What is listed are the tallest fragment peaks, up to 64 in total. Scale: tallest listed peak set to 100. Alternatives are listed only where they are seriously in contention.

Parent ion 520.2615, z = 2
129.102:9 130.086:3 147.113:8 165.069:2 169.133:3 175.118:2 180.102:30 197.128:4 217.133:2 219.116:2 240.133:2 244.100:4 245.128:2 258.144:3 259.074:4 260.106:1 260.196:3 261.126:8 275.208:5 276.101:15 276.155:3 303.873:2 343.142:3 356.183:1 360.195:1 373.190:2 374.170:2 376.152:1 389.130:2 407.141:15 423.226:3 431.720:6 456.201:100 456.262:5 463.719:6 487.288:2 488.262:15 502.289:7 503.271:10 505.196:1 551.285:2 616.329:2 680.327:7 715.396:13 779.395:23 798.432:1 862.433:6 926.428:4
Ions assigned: 147.113 y1 +K; 275.208 y2 +K; 551.285 y4 +M[Oxidation]E; 680.327 y5 +E; 779.395 y6 +V; 926.428 y7 +M[Oxidation]; 463.719 y7^2; 261.126 b2 +LM[Oxidation]; 360.195 b3 +V; 129.102 y1-H2O; 130.086 y1-NH3; 487.288 y4-CH4SO; 616.329 y5-CH4SO; 715.396 y6-CH4SO; 862.433 y7-CH4SO; 431.720 y7-CH4SO^2; 197.128 b2-CH4SO; 488.262 prec-CH4SO^2
Leading candidate: LM[Oxidation]VEM[Oxidation]EKK - 99%
Mods: oxidation on M2 and oxidation on M5
Molecular formula: C43H78N10O15S2
Monoisotopic mass: 1038.5090 Da
Share of listed intensity explained: 34%
Backbone bonds with an ion: 6 of 7
Protein: Creatine kinase M-type (CKM, P06732)
Organism: Homo sapiens
Measured neutral mass: 1038.508 Da

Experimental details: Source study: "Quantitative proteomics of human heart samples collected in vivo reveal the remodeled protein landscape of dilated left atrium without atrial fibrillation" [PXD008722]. The sample comes from Homo sapiens. The sample: material: right atrium biopsy; clinical group: mitral valve regurgitation; fraction: 8. Proteins were proteolysed with trypsin. How were the spectra acquired? On Q Exactive, using HCD.